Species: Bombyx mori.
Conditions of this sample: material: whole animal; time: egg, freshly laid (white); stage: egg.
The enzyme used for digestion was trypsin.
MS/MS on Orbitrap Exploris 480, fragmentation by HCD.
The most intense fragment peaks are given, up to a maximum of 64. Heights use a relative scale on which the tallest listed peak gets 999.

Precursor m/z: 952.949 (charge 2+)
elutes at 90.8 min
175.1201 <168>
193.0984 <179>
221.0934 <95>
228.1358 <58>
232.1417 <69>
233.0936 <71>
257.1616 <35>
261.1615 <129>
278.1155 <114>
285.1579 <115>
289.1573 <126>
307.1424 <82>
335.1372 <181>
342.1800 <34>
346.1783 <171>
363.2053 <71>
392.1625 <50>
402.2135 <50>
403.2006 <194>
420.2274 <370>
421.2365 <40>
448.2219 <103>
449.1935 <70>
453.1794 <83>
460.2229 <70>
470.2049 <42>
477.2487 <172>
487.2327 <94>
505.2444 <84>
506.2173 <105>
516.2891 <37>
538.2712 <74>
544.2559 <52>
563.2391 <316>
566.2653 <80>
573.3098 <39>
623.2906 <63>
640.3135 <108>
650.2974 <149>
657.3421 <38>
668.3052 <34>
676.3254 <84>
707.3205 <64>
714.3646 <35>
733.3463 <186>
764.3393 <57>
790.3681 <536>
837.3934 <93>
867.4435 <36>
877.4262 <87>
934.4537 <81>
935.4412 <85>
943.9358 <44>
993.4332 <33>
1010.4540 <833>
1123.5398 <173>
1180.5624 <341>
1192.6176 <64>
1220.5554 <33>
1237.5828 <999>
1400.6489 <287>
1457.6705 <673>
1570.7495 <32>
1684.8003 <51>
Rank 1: GYGGLGYGGLGYGGLGGGC[+57.0215]GR, 99%
Formula: C82H121N25O26S
Intensity explained: 80%
Bond coverage: 17 of 20
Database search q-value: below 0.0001
Neutral mass: 1903.883 Da
Ions assigned:
y1+	175.1201
a2+	193.0984
b2+	221.0934
int GGL	228.1358
y2+	232.1417
b3+	278.1155
int GGLG	285.1579
a4+	307.1424
b4+	335.1372
a5+	420.2274
b5+	448.2219
y4+	449.1935
a6+	477.2487
b6-H2O+	487.2327
b6+	505.2444
y5+	506.2173
y6+	563.2391
a7+	640.3135
b7-H2O+	650.2974
b7+	668.3052
y7+	676.3254
b8-H2O+	707.3205
y8+	733.3463
b9-H2O+	764.3393
y9+	790.3681
b10-H2O+	877.4262
b11-H2O+	934.4537
precursor-H2O++	943.9358
y11-NH3+	993.4332
y11+	1010.4540
y12+	1123.5398
y13+	1180.5624
y14-NH3+	1220.5554
y14+	1237.5828
y15+	1400.6489
y16+	1457.6705
y17+	1570.7495
y19+	1684.8003